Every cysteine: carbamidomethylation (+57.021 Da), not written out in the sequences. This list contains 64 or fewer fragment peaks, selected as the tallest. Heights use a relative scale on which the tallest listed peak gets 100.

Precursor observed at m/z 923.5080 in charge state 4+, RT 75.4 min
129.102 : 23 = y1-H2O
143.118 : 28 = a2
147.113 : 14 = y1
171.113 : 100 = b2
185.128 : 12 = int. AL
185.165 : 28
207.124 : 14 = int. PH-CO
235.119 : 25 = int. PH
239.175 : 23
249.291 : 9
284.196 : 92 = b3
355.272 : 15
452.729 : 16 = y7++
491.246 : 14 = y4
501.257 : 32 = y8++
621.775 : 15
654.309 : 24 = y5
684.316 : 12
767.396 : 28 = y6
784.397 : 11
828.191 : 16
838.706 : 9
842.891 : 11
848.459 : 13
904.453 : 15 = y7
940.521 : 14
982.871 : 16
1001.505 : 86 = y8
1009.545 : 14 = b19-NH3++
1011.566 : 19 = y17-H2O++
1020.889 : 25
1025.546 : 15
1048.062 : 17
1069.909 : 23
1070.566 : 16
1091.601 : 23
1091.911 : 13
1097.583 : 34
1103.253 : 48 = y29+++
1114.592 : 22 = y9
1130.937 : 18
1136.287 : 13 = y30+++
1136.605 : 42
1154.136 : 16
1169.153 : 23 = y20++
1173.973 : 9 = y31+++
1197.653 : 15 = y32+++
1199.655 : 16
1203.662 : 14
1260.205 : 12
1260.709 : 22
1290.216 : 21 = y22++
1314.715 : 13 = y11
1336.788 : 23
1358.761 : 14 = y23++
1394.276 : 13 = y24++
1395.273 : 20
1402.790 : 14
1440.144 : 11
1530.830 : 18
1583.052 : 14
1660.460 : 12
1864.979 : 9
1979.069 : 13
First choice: VALVTFNSAAHNKPSLIRDLLDTVLPHLYNETK picked at isotope +1 - 90%
Modifications: none; Theoretical neutral mass: 3688.9941 Da; Share of listed intensity explained: 54%; Protein's organism: Homo sapiens; Order not fixed by the main ion series: T5-A9, N12-K13, P14-D22, T23-V24, N30-T32

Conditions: Species sampled: Homo sapiens. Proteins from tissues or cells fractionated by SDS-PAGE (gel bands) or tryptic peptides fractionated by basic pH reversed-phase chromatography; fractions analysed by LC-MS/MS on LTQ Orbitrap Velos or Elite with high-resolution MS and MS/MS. The sample: clinical group: histologically normal; time: fetal; material: ovary; extract: basic reversed-phase peptide fractionation; method: basic reversed-phase fractionation, LTQ Orbitrap Elite; fraction: 04. Protease for the digest: trypsin. For these spectra the fragmentation method was HCD.